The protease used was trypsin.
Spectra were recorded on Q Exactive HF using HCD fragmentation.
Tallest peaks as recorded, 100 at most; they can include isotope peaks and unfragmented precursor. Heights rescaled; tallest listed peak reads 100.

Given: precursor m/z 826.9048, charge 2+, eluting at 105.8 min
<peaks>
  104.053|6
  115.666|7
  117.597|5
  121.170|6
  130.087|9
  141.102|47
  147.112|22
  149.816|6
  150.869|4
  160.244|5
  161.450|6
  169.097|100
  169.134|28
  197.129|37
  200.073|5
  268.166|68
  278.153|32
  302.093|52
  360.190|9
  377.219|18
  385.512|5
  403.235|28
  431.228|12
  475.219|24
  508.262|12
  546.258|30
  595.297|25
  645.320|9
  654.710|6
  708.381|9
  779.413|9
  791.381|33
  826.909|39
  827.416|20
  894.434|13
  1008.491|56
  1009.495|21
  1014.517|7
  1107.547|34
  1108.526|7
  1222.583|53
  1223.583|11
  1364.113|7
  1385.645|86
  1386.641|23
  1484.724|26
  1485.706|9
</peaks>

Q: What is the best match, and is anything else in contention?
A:
#1 APVYDVNDALSMVMK (99%)

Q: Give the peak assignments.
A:
y1	147.112
y2	278.153
y3	377.219
y4	508.262
y5	595.297
y6	708.381
y7	779.413
y8	894.434
y9	1008.491
y10	1107.547
y11	1222.583
y12	1385.645
y13	1484.724
y14^2	791.381
b2	169.097
b3	268.166
b4	431.228
b5	546.258
b6	645.320
y1-NH3	130.087
y3-NH3	360.190
a2	141.102
a4	403.235
p^2	826.909
int. PV-CO	169.134
int. PV	197.129
int. PVYD	475.219
M immonium	104.053
p^2 M+1	827.416
y9 M+1	1009.495
y11 M+1	1223.583
y12 M+1	1386.641

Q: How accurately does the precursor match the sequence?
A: Compared with the calculated m/z (826.9048), the error amounts to 0.0 ppm.